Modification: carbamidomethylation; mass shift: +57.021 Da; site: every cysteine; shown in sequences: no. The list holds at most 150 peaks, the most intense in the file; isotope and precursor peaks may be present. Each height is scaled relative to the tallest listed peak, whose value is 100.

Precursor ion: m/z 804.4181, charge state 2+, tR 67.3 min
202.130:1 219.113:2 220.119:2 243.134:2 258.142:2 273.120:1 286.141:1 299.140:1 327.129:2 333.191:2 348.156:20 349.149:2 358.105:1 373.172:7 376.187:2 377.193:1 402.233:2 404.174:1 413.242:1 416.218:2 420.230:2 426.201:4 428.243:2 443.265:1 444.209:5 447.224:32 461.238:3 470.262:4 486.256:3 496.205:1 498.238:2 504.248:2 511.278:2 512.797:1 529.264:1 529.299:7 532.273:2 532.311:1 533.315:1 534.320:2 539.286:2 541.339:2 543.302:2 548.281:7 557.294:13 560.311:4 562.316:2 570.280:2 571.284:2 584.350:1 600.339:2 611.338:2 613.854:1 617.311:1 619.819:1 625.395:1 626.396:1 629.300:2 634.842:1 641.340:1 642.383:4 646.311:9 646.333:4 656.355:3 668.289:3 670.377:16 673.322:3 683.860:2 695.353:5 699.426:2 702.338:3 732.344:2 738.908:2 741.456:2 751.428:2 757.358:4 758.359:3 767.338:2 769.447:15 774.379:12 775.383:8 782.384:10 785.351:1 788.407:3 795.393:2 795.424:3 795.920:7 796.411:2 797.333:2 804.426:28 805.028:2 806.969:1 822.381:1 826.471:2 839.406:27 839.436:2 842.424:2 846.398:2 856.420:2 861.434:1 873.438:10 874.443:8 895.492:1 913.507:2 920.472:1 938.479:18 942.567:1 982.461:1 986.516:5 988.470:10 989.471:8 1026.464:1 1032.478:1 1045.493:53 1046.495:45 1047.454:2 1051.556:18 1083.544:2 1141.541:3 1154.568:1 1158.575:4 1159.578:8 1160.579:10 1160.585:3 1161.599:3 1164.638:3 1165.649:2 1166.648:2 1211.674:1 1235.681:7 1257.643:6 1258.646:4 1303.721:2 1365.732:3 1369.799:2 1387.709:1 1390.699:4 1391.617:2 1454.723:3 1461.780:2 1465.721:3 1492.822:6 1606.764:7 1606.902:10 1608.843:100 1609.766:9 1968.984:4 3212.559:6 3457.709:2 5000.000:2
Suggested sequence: DKEALLVGSFTNWK, 0.90
Mods: none; Calculated mass: 1606.8355 Da; Share of listed intensity explained: 30%; Backbone bonds with an ion: 10 of 13; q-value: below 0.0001; Neutral mass: 1606.822 Da; Order not fixed by the main ion series: K2-E3, T11-N12, W13-K14
Ion assignments: 333.19: y_2, 548.28: y_4, 695.35: y_5, 782.38: y_6, 839.41: y_7, 938.48: y_8, 1051.56: y_9, 1164.64: y_10, 1235.68: y_11, 1492.82: y_13, 373.17: b_3, 444.21: b_4, 557.29: b_5, 670.38: b_6, 769.45: b_7, 826.47: b_8, 913.51: b_9, 822.38: y_7-NH3, 920.47: y_8-H2O, 426.20: b_4-H2O, 539.29: b_5-H2O, 751.43: b_7-H2O, 895.49: b_9-H2O, 1257.64: b_12-H2O, 529.30: a_5, 642.38: a_6, 741.46: a_7, 795.42: precursor-H2O++, 795.92: precursor-NH3++, 804.43: precursor++, 1165.65: y_10 isotope, 1166.65: y_10 2nd isotope, 1258.65: b_12-H2O isotope
Likely interfering peptide: AFEVIGDVQNEIDR, 2+, precursor 802.90. Ions: 219.11: b_2, 348.16: b_3, 447.22: b_4, 532.27: y_4, 560.31: b_5, 774.38: y_6, 873.44: y_7, 988.47: y_8, 1045.49: y_9, 1158.58: y_10

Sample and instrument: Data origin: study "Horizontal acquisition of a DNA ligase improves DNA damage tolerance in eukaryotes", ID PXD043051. The sample is from Adineta vaga. The digestion used trypsin. Instrument used: timsTOF Pro.